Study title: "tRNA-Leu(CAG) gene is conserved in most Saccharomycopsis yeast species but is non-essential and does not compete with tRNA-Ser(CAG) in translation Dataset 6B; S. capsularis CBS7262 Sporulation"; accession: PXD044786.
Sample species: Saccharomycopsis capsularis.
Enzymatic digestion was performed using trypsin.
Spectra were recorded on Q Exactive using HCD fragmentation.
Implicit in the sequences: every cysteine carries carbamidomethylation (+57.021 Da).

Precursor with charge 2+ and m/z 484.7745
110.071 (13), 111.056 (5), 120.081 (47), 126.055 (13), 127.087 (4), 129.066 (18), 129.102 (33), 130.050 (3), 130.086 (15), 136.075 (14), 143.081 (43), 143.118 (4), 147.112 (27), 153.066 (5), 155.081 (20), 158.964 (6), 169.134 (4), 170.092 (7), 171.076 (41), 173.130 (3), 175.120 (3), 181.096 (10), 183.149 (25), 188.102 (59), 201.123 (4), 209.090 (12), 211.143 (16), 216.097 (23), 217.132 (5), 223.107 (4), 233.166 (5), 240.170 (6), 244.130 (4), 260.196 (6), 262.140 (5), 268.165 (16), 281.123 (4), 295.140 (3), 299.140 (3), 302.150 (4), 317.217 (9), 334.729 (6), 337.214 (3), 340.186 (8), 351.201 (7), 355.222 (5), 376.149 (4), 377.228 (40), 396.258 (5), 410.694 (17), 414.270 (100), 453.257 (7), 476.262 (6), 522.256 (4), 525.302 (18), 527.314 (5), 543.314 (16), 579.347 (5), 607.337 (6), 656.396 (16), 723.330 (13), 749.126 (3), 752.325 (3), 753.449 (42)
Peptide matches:
* NTPLEPGLK (0.99)
PTMs: none; Chemical formula: C43H73N11O14; Calculated monoisotopic mass: 967.5338 Da; Intensity explained: 57%; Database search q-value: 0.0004
Fragment assignments: 414.270 = y4; 188.102 = a2; 753.449 = y7; 377.228 = y7++; 129.102 = y1-H2O; 147.112 = y1; 183.149 = int. PL-CO; 216.097 = b2; 155.081 = int. PG; 525.302 = y5-H2O; 656.396 = y6; 268.165 = int. PGL; 543.314 = y5; 211.143 = int. PL; 130.086 = y1-NH3; 317.217 = y3; 340.186 = int. PLE; 260.196 = y2; 476.262 = precursor-NH3++; 396.258 = y4-H2O; 127.087 = int. PG-CO; 295.140 = b3-H2O